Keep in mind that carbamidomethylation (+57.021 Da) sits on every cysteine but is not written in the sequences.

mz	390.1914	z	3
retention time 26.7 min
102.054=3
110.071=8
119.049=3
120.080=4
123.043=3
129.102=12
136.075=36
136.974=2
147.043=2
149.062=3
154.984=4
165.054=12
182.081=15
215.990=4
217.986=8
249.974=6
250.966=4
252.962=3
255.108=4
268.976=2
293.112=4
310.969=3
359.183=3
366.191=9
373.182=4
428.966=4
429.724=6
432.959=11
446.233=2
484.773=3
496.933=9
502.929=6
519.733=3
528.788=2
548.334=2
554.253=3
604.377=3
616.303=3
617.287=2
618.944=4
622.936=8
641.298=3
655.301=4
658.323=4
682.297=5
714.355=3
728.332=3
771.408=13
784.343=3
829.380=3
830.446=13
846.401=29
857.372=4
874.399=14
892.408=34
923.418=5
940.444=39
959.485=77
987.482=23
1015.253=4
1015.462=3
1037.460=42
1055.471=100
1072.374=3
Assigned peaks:
  1055.47 y8
  959.49 a8
  1037.46 y8-H2O
  940.44 y7
  136.08 immonium Y
  987.48 b8
  182.08 y1
  771.41 b6
  429.72 b7²⁺
  923.42 y7-NH3
  655.30 y5
  373.18 internal RSE
  293.11 y2-H2O
  102.05 immonium E
  554.25 y4
  784.34 y6
Best candidate: LDRETRSEY
Posterior probability: 0.99
Modified residues: none | Elemental formula: C48H77N15O19 | Precursor mass error: +0.3 ppm | Matched intensity: 57% | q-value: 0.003 | Observed mass: 1167.552 Da

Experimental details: Recorded for this sample: organism: Homo sapiens infected with Mycobacterium bovis BCG; strain: THP-1; material: macrophage-like cells (PMA-differentiated); treatment: infection with BCG-GFP; extract: HLA class I-bound peptides (W6/32 immunoprecipitation); fraction: pooled even HPLC fractions. Data were acquired on peptides that had not been treated with a protease. The measurements were made on Orbitrap Fusion Lumos.